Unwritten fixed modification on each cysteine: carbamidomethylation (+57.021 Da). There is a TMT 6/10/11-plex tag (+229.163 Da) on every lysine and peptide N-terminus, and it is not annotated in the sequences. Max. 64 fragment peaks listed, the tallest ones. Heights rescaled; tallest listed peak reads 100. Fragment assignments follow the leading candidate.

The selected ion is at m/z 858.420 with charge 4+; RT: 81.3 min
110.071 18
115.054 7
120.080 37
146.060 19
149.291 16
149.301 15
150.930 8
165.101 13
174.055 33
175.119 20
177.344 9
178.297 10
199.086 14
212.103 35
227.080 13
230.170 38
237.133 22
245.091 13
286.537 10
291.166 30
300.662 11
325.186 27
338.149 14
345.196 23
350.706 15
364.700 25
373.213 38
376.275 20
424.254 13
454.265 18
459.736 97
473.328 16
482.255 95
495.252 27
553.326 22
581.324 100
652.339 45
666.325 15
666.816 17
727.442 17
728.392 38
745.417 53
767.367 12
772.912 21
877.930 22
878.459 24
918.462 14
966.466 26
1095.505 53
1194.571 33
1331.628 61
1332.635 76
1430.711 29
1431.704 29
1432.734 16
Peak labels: 581.324 is b3; 459.736 is b5^2; 482.255 is b2; 1332.635 is b22^2; 1331.628 is y12; 1095.505 is y10; 652.339 is y6; 728.392 is b4; 230.170 is cleaved tag; 120.080 is imm. F; 212.103 is PN internal; 1194.571 is y11; 291.166 is b3^2; 1431.704 is y13 M+1; 1430.711 is y13; 495.252 is b6^2; 325.186 is PNL internal; 966.466 is y9; 364.700 is b4^2; 345.196 is b1; 237.133 is HV internal; 877.930 is y16^2; 553.326 is a3; 175.119 is y1; 454.265 is a2; 110.071 is imm. H; 666.325 is y12^2; 918.462 is b5; 338.149 is FW(kyn) internal; 424.254 is PNLV internal; 767.367 is y7
Sequences that fit:
* DHVFW(kyn)AVSGVDDDPNLVHVEAQDLSGGYR: high, 90%
Monoisotopic mass: 3429.6429 Da; Share of listed intensity explained: 72%; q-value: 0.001; Source protein: VPS10 domain-containing receptor SorCS2 (Sorcs2, Q9EPR5); Organism: Mus musculus; Neutral mass: 3429.651 Da; Residues whose order the peaks leave open: V7-D13, P14-L16, A21-Q22, L24-Y28

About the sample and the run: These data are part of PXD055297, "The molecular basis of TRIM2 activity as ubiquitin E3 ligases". The study's record names Homo sapiens and Mus musculus. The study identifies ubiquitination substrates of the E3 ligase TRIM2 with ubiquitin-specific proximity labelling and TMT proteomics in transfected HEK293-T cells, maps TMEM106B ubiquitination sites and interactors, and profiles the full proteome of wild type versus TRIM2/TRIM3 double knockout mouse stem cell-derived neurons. Recorded for this sample: method: TMT isobaric labelling, high pH reversed-phase fractionation, nanoLC-MS/MS DDA; fraction: fraction 10. Proteins were proteolysed with trypsin. These are HCD spectra.